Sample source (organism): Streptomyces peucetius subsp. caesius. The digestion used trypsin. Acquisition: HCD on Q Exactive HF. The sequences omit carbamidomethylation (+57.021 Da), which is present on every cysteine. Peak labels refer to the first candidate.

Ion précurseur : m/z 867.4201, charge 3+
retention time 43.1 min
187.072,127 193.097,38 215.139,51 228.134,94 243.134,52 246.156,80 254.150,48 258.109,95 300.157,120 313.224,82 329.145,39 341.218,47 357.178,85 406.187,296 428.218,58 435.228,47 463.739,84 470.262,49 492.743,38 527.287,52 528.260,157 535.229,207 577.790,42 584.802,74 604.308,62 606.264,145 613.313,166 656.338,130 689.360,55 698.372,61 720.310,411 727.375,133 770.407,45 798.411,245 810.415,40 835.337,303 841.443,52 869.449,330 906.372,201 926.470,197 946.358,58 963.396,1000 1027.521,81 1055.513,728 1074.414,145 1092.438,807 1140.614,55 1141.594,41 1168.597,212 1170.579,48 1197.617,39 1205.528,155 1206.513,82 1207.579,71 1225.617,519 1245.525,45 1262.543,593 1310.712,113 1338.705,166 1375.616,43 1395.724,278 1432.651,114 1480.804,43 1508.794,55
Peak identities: 187.072 is int(GE); 215.139 is int(EL-CO); 228.134 is int(GLG); 243.134 is int(EL); 246.156 is y2; 258.109 is int(AGE); 300.157 is b3; 329.145 is int(AAGE); 341.218 is int(LGLG); 357.178 is int(GELG); 406.187 is y3; 435.228 is b9^2+; 463.739 is b10^2+; 528.260 is b11^2+; 535.229 is y4; 584.802 is b12^2+; 604.308 is b13-H2O^2+; 606.264 is y5; 613.313 is b13^2+; 656.338 is b6; 689.360 is b15-H2O^2+; 698.372 is b15^2+; 720.310 is y6; 727.375 is b7; 798.411 is b8; 835.337 is y7; 869.449 is b9; 906.372 is y8; 926.470 is b10; 963.396 is y9; 1027.521 is a11; 1055.513 is b11; 1092.438 is y10; 1168.597 is b12; 1197.617 is a13; 1205.528 is y11; 1225.617 is b13; 1245.525 is y12-NH3; 1262.543 is y12; 1310.712 is a14; 1338.705 is b14; 1375.616 is y13; 1395.724 is b15; 1432.651 is y14
Possible peptides:
  AVERAEAAAGELGLGIEGADNAECAR | very strong
Mods: only the fixed ones
Elemental formula: C105H174N34O41S
Calculated mass: 2599.2296 Da
Precursor error: +3.4 ppm
Bond coverage: 20 of 25